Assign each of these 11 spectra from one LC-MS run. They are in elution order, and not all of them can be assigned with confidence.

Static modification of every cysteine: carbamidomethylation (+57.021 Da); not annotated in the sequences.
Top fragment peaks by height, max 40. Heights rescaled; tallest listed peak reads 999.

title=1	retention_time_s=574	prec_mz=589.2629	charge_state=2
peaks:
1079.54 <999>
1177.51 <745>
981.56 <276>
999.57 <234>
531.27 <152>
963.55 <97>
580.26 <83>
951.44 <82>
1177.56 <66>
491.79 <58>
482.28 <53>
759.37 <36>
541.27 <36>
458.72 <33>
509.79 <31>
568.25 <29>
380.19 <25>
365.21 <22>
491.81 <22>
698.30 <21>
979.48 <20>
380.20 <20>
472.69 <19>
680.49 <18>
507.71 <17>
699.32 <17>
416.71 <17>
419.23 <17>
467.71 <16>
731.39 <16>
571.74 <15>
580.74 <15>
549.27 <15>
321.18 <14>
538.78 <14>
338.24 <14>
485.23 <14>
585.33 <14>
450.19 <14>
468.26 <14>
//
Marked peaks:
m/z 321.18: y3
m/z 380.19: b6-H3PO4++
m/z 472.69: b7++
m/z 580.26: precursor-H2O++
m/z 580.74: precursor-NH3++
m/z 698.30: y6
m/z 759.37: b6-H3PO4
m/z 1177.51: precursor
Interpretation: RRS[Phospho]PS[Phospho]LSSK (0.85)
Calculated monoisotopic mass: 1176.5054 Da

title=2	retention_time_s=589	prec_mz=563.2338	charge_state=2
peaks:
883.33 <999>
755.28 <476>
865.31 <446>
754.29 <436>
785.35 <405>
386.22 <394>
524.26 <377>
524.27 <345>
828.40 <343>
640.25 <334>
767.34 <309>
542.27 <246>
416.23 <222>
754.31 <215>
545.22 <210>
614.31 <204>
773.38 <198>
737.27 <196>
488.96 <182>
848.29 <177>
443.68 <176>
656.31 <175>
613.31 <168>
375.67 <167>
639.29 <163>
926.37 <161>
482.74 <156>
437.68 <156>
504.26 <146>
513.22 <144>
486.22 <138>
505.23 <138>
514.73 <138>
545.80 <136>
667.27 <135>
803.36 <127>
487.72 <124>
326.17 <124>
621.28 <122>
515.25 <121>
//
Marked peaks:
m/z 386.22: y3
m/z 486.22: b4
m/z 542.27: y5-H3PO4
m/z 640.25: y5
m/z 656.31: y6-H3PO4
m/z 737.27: y6-NH3
m/z 754.29: y6
m/z 785.35: y7-H3PO4
m/z 865.31: y7-H2O
m/z 883.33: y7
Interpretation: EIENSS[Phospho]PNR (0.80) or EIENS[Phospho]SPNR (0.20)

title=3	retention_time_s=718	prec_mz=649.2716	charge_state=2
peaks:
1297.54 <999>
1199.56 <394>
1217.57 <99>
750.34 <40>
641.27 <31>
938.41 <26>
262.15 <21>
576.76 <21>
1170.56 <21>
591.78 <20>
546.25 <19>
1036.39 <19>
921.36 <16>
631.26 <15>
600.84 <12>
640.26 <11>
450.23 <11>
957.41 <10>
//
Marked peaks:
m/z 262.15: y2
m/z 450.23: b4-H3PO4
m/z 640.26: precursor-H2O++
m/z 750.34: y6
m/z 921.36: b7
m/z 938.41: b8-H3PO4
m/z 1036.39: b8
m/z 1297.54: precursor
Interpretation: HSRS[Phospho]PFEDSR (0.75) or HS[Phospho]RSPFEDSR (0.15)

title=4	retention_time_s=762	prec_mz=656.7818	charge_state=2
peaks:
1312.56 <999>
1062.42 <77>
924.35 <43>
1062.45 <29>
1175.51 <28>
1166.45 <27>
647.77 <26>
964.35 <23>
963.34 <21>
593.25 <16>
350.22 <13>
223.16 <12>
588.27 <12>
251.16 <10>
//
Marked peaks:
m/z 223.16: a2
m/z 350.22: b3
m/z 593.25: b4
m/z 647.77: precursor-H2O++
m/z 924.35: b7
m/z 963.34: y7
m/z 1062.42: y8
m/z 1166.45: b9
m/z 1175.51: y9
m/z 1312.56: precursor
Interpretation: HLVY[Phospho]ESDQNK (0.99)
Calculated monoisotopic mass: 1311.5496 Da | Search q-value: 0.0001

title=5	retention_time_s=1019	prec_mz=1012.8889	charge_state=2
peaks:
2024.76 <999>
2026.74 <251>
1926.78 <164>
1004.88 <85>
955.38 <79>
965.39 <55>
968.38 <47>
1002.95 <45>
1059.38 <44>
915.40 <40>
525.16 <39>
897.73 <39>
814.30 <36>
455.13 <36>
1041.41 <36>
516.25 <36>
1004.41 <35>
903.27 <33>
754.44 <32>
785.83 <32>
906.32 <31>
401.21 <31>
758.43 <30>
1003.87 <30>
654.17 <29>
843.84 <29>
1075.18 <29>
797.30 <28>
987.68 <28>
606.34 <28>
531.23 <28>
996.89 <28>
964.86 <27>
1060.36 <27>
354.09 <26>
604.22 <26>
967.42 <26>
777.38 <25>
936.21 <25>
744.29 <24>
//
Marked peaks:
m/z 354.09: b2
m/z 401.21: y3
m/z 455.13: b3
m/z 531.23: b5-H3PO4
m/z 785.83: y15++
m/z 1003.87: precursor-H2O++
m/z 2024.76: precursor
Interpretation: S[Phospho]WTSSGSSCQSSSSQPER (0.40)

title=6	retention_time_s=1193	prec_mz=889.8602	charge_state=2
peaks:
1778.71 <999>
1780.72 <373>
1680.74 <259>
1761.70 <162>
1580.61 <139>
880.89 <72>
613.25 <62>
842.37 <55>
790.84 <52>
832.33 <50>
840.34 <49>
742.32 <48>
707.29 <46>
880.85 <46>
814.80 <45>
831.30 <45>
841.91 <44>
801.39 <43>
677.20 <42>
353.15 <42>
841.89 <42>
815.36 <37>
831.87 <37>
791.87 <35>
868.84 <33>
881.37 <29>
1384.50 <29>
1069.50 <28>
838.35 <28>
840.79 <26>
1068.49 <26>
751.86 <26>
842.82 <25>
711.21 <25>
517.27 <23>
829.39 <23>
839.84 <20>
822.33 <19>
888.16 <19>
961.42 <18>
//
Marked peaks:
m/z 613.25: b6-H3PO4
m/z 711.21: b6
m/z 815.36: y6
m/z 880.85: precursor-H2O++
m/z 1068.49: y9
m/z 1069.50: y9 iso1
m/z 1580.61: y13
m/z 1778.71: precursor
Interpretation: TPGCQS[Phospho]PGVGRYS[Phospho]PR (0.40) or TPGCQS[Phospho]PGVGRY[Phospho]SPR (0.10) or T[Phospho]PGCQSPGVGRYS[Phospho]PR (0.10)

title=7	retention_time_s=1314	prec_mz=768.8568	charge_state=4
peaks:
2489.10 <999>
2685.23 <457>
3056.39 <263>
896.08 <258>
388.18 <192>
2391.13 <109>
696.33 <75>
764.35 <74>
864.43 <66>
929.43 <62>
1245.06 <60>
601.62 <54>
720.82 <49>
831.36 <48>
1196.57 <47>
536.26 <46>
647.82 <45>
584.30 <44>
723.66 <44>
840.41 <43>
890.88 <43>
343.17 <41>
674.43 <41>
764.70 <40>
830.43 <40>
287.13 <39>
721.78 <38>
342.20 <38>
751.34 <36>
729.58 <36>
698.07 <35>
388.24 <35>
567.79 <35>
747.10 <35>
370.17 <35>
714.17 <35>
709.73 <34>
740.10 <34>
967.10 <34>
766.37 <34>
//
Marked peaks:
m/z 287.13: b3
m/z 370.17: b4-H2O
m/z 388.18: b4
m/z 584.30: b6
m/z 764.35: precursor-H2O++++
m/z 929.43: y25+++
m/z 1245.06: y22++
m/z 2391.13: y22-H3PO4
m/z 2489.10: y22
m/z 2685.23: y24
Interpretation: ASQTPVPPGAPS[Phospho]PDKDPAKES[Phospho]PKPEEQK (0.60)

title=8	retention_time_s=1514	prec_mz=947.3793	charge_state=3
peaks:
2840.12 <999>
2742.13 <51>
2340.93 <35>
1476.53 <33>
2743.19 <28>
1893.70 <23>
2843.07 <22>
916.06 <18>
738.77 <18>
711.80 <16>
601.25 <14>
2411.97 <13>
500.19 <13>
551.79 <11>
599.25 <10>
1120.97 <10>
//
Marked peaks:
m/z 500.19: b5
m/z 601.25: b6
m/z 2340.93: y20
m/z 2411.97: y21
m/z 2840.12: precursor
Interpretation: SPDEATAADQES[Phospho]EDDLSASRTS[Phospho]LER (0.05) or SPDEATAADQESEDDLSAS[Phospho]RTS[Phospho]LER (0.05) or SPDEATAADQES[Phospho]EDDLSAS[Phospho]RTSLER (0.05) or SPDEATAADQESEDDLS[Phospho]ASRTS[Phospho]LER (0.05)

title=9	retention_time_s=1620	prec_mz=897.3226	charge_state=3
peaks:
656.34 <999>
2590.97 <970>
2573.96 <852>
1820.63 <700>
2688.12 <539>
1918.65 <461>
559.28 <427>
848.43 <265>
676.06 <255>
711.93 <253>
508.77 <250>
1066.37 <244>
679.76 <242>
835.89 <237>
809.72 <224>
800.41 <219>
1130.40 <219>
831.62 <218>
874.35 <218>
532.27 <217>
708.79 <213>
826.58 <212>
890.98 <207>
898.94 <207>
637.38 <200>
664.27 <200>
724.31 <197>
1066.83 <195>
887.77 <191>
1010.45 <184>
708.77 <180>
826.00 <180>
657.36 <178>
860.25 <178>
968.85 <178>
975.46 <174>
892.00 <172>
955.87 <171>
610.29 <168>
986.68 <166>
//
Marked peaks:
m/z 559.28: y5
m/z 656.34: y6
m/z 679.76: y12++
m/z 975.46: y9
Interpretation: NY[Phospho]AGEEEEEGSGSS[Phospho]EGFDPPATDR (0.20) or NYAGEEEEEGS[Phospho]GSS[Phospho]EGFDPPATDR (0.15) or NYAGEEEEEGSGS[Phospho]S[Phospho]EGFDPPATDR (0.10) or NY[Phospho]AGEEEEEGSGS[Phospho]SEGFDPPATDR (0.05)

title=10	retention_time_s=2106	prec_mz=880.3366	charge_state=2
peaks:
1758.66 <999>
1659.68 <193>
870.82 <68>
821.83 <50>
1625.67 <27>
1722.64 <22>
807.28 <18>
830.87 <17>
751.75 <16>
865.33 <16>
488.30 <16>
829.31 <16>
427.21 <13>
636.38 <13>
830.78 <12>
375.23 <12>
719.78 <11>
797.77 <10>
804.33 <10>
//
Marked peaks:
m/z 375.23: y3
m/z 488.30: y4
Interpretation: S[Phospho]MGETES[Phospho]GDAFLDLK (0.35) or SMGET[Phospho]ES[Phospho]GDAFLDLK (0.15) or S[Phospho]MGET[Phospho]ESGDAFLDLK (0.10)

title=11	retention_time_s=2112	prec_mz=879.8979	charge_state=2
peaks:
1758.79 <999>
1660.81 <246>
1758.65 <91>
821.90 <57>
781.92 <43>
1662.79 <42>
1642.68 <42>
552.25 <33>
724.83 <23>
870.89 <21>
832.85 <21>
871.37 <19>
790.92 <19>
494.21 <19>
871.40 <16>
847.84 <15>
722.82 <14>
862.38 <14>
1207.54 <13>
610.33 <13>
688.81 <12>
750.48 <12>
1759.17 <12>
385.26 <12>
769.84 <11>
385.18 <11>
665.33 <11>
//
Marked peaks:
m/z 385.26: y3
m/z 552.25: y4
m/z 610.33: y10-H2O++
m/z 665.33: y5
m/z 870.89: precursor-H2O++
m/z 871.37: precursor-NH3++
m/z 1207.54: b11
m/z 1758.79: precursor
Interpretation: S[Phospho]PAEGSERLSLS[Phospho]PLR (0.55)

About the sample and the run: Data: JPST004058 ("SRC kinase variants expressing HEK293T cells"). The sample derives from Homo sapiens. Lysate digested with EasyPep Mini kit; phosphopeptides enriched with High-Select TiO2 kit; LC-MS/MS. Experimental condition: strain: HEK293T; material: cell lysate; extract: TiO2 phosphopeptide enrichment. The proteins were cleaved with trypsin.